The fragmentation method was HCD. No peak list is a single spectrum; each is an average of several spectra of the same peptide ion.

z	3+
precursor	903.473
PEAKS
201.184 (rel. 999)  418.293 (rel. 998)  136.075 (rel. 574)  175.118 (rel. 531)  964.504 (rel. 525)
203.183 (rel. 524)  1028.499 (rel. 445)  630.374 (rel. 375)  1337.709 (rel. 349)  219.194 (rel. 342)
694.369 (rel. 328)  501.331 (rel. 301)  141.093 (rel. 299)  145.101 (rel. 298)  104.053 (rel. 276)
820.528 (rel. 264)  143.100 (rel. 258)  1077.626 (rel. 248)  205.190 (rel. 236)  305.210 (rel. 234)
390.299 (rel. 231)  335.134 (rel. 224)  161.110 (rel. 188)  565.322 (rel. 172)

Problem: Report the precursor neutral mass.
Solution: (m/z − 1.00728) × 3 = 2707.397 Da.

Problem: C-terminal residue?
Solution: That is arginine (R).

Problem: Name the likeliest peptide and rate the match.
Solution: (itraq8)-LM(ox)EYGNMLVMEQENVK(itraq8)R
Estimated probability: 99%

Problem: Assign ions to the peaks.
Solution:
y1	175.118
y4	820.528
y6	1077.626
y8	1337.709
b1	418.293
b2	565.322
b3	694.369
b6	1028.499
b2-64	501.331
b3-64	630.374
b6-64	964.504
a1	390.299
YGN internal	335.134
imm M	104.053
imm Y	136.075
whole tag	305.210

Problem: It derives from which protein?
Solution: Ribulose bisphosphate carboxylase/oxygenase activase, chloroplastic (RCA, P10896), residues 393 to 409.